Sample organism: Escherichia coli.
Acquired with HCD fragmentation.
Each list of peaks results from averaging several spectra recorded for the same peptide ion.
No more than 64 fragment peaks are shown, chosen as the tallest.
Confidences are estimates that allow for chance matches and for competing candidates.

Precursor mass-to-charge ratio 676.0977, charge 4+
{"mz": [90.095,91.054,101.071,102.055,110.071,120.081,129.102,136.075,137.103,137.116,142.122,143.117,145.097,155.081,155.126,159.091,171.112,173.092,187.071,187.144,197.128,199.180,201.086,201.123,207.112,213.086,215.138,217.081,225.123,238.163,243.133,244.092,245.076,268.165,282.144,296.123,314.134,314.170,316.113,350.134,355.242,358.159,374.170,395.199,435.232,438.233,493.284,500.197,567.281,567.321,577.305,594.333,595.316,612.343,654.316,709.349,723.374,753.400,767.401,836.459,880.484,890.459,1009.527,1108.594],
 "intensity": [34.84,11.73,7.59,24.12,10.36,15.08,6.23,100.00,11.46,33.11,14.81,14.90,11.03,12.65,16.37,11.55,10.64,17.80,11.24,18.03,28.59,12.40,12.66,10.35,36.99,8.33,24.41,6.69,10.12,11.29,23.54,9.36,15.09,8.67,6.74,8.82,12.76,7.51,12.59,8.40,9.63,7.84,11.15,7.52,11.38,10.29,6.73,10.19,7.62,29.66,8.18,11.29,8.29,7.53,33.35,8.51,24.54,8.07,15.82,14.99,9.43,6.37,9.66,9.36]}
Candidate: ITAYADELLNDLDK[Label:13C(6)15N(2)]LDHWPDTVK[Label:13C(6)15N(2)] (high, 90%)
Bond coverage: 6 of 22; Protein match: Leucine--tRNA ligase (leuS, P07813); Protein positions: 195-217; Order taken from the database: I1-T2, A3-D16, P19-D20, T21-V22
Annotation: imm(E) (102.06); imm(H) (110.07); imm(Y) (136.08); y1-H2O (137.12); y1 (155.13); imm(W) (159.09); a2 (187.14); b2-H2O (197.13); b2 (215.14); b3-H2O (268.17); int PDT-H2O (296.12); int PDT (314.13); int ADE (316.11); int YAD (350.13); y3 (355.24); int DEL (358.16); y5 (567.32); y6 (753.40); y7 (890.46)